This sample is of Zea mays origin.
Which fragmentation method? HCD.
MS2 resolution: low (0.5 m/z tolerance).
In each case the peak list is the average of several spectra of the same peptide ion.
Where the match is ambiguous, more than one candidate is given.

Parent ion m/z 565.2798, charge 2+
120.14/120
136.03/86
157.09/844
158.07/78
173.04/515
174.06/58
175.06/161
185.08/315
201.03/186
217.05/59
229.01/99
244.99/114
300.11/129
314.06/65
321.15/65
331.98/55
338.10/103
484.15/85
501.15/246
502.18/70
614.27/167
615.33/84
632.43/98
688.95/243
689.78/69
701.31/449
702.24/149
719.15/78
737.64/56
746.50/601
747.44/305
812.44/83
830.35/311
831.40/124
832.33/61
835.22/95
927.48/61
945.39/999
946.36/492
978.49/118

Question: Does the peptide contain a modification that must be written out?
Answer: No modification to report.

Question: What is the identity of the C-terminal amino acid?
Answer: Arginine, symbol R.

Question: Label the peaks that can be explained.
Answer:
136.03: immonium Y
157.09: a2 or y1-18
175.06: y1
185.08: b2
300.11: b3
321.15: y2-17
338.10: y2
484.15: y3-17
501.15: y3
502.18: y3 iso1
614.27: y4
615.33: y4 iso1
701.31: y5
702.24: y5 iso1
812.44: y6-18
830.35: y6
831.40: y6 iso1
945.39: y7
946.36: y7 iso1

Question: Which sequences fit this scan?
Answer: {"ALDESIYYR": "99%"}

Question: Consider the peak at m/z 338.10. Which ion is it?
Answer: Ion: y2. m/z: 338.10. Corresponds to the last 2 residues (YR), charge 1+.